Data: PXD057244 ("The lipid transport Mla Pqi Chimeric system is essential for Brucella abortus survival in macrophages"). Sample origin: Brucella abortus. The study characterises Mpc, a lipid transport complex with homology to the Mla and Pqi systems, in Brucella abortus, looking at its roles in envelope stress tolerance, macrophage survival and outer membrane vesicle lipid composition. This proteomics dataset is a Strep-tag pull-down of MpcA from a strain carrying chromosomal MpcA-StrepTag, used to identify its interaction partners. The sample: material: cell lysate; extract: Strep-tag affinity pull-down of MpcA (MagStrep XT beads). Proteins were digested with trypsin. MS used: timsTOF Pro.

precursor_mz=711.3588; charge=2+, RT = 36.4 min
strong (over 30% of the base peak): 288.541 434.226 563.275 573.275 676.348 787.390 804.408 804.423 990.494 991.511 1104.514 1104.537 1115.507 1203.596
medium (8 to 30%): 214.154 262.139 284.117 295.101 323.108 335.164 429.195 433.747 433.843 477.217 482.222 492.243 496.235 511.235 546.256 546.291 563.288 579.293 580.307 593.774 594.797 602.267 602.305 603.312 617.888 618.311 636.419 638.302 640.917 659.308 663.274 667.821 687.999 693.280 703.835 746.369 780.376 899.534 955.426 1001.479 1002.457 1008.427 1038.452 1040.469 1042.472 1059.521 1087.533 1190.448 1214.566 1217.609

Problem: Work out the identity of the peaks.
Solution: y4 at 434.226 | y5 +E at 563.275 | y6 +I at 676.348 | y7 +Q at 804.408 | y8 +W at 990.494 | y9 +N at 1104.537 | y10 +V at 1203.596 | y10^2 at 602.305 | b5 at 618.311 | b6 +Q at 746.369 | y7-NH3 at 787.390

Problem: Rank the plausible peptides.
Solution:
  AFVNWQIEEGTK - secure, 99%

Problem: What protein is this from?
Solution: 4-hydroxy-tetrahydrodipicolinate synthase (dapA, Q57E96), residues 26 to 37.